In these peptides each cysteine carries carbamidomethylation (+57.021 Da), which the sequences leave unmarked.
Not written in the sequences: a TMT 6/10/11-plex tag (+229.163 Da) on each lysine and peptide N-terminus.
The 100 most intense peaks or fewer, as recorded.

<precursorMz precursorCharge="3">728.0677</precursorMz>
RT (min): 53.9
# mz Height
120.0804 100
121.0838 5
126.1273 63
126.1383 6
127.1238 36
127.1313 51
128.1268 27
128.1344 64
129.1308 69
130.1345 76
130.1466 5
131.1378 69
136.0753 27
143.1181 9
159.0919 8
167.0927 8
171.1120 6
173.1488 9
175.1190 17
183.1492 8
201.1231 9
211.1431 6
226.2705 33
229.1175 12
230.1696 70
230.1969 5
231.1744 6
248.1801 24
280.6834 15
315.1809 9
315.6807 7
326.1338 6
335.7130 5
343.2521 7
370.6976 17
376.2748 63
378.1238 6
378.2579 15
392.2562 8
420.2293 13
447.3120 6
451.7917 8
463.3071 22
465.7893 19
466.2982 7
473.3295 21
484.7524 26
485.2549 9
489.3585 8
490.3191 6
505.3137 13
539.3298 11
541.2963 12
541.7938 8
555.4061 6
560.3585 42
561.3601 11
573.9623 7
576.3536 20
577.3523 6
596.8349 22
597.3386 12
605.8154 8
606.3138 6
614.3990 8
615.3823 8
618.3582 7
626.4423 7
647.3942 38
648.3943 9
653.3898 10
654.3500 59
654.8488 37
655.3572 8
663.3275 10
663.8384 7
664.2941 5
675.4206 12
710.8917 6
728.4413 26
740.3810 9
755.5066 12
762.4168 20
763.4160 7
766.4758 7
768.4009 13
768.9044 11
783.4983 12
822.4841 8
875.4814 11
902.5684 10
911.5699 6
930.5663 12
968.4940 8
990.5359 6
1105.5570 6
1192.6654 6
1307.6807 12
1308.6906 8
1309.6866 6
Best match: RGIGGIFFDDLDSPSK, probability 99%
Modifications: only the fixed ones
Chemical formula: C93[13C]8H158N22[15N]2O29
Theoretical neutral mass: 2181.1836 Da
Share of listed intensity explained: 68%
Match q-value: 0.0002
Taxon: Homo sapiens
Measured neutral mass: 2181.181 Da
Residues the ladder does not order: R1-G5
Ions assigned: 120.0804 = imm F, 121.0838 = imm F 13C, 126.1273 = reporter, 127.1238 = reporter, 127.1313 = reporter, 128.1268 = reporter, 128.1344 = reporter, 129.1308 = reporter, 130.1345 = reporter, 130.1466 = reporter, 131.1378 = reporter, 143.1181 = int. GI-CO, 171.1120 = int. GI, 201.1231 = int. DL-CO, 229.1175 = int. DL, 230.1696 = cleaved tag, 231.1744 = cleaved tag 13C, 280.6834 = y3++, 335.7130 = b5++, 376.2748 = y1, 392.2562 = b6++, 463.3071 = y2, 465.7893 = b7++, 539.3298 = b8++, 560.3585 = y3, 561.3601 = y3 13C, 596.8349 = b9++, 597.3386 = b9++ 13C, 647.3942 = y4, 648.3943 = y4 13C, 653.3898 = b5-NH3, 654.3500 = b10++, 654.8488 = b10++ 13C, 710.8917 = b11++, 755.5066 = a6, 762.4168 = y5, 763.4160 = y5 13C, 766.4758 = b6-NH3, 768.4009 = b12++, 768.9044 = b12++ 13C, 783.4983 = b6, 930.5663 = b7, 990.5359 = y7, 1105.5570 = y8, 1192.6654 = b9, 1307.6807 = b10, 1308.6906 = b10 13C, 1309.6866 = b10 13C2

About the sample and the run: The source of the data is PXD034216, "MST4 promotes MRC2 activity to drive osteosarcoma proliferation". Sample: Homo sapiens. Cell pellets lysed in SDT buffer, FASP trypsin digestion, TMT 6-plex labelling, high-pH reverse-phase fractionation, nanoLC C18 separation, Orbitrap data-dependent top10 HCD acquisition in positive mode. Experimental condition: strain: SaOS-2; material: osteosarcoma cells; tmt mix: MST4 overexpression and empty vector control, three replicates each. The proteins underwent trypsin digestion. The measurements used Orbitrap Fusion as the mass spectrometer and HCD for fragmentation.